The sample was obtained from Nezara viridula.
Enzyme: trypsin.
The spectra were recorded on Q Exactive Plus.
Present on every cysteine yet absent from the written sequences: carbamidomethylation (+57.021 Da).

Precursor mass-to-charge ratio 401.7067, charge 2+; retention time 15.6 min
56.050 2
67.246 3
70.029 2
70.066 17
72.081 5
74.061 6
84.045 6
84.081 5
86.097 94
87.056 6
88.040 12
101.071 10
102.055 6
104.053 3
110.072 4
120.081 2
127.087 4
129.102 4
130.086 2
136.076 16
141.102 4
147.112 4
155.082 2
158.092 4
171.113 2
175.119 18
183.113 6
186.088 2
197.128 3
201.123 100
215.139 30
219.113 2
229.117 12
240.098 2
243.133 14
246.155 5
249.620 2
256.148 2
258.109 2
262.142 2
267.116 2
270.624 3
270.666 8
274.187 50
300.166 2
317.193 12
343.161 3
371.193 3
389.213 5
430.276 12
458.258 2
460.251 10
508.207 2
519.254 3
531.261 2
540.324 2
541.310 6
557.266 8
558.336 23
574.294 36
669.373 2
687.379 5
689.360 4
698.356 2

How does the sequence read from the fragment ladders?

Neutral mass 801.399 Da (precursor m/z 401.7067, 2+).

Series: y; read from: C-terminus; start: water plus a proton (19.018):
y1 175.119: +156.101 = R
y2 274.187: +99.068 = V
y3 389.213: +115.026 = D
y4 460.251: +71.038 = A
y5 574.294: +114.043 = N
y6 687.379: +113.085 = L/I
What remains between the final y ion and the whole peptide (MH+)? 115.03 = D

b series from the N-terminal end, starting value H+ (1.007):
b2 229.117: +228.110 = a mass that would fit D + L/I, or E + V, or M + P
b3 343.161: +114.044 = N

Result: DLNADVR, 801.398 Da (calculated). Caveat: nothing in these steps tells L from I.

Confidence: 0.99
What each peak is:
72.081 imm V
86.097 imm L/I
87.056 imm N
88.040 a_1
158.092 y_1-NH3
175.119 y_1
186.088 NA internal
201.123 a_2
229.117 b_2
274.187 y_2
343.161 b_3
389.213 y_3
460.251 y_4
557.266 y_5-NH3
574.294 y_5
669.373 y_6-H2O
687.379 y_6
Apparently also in the isolation window: LEQLAAR, charge 2, m/z 400.74; its peaks: b_2 243.133, y_2 246.155, y_3 317.193, b_3 371.193, y_4 430.276, y_5 558.336